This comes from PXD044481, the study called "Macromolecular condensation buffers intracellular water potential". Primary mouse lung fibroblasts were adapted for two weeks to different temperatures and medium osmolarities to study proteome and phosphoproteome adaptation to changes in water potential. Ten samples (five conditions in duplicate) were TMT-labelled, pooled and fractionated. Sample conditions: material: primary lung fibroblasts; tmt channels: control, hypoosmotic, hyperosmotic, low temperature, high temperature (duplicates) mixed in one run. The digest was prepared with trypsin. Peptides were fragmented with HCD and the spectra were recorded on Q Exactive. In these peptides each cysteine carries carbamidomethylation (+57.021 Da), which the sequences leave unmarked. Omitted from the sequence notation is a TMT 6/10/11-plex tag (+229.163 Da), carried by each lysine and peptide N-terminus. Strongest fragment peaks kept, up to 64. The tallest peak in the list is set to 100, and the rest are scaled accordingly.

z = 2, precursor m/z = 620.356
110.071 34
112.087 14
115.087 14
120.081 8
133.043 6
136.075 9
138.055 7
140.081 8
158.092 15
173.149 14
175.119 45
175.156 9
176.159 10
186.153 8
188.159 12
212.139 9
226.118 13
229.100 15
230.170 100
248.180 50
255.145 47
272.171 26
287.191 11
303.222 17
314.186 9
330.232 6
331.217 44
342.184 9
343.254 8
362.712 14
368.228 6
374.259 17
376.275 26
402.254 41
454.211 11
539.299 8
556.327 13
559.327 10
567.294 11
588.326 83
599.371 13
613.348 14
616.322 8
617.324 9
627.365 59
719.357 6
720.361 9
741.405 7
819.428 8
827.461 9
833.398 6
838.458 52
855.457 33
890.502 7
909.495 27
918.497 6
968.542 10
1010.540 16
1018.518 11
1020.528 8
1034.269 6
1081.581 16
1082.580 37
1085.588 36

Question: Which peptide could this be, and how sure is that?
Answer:
  TAPGAPMLPR, 99%

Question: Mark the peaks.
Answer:
175.119,y1 +R
272.171,y2 +P
613.348,y5 +PML
741.405,y7 +GA
838.458,y8 +P
909.495,y9 +A
331.217,b1 +T
402.254,b2 +A
556.327,b4 +PG
627.365,b5 +A
855.457,b7 +PM
968.542,b8 +L
158.092,y1-NH3
255.145,y2-NH3
368.228,y3-NH3
303.222,a1
374.259,a2
599.371,a5
827.461,a7
226.118,int(APG)
342.184,int(PML)
454.211,int(PGAPM)
567.294,int(PGAPML)
112.087,immonium R-NH3
230.170,cleaved tag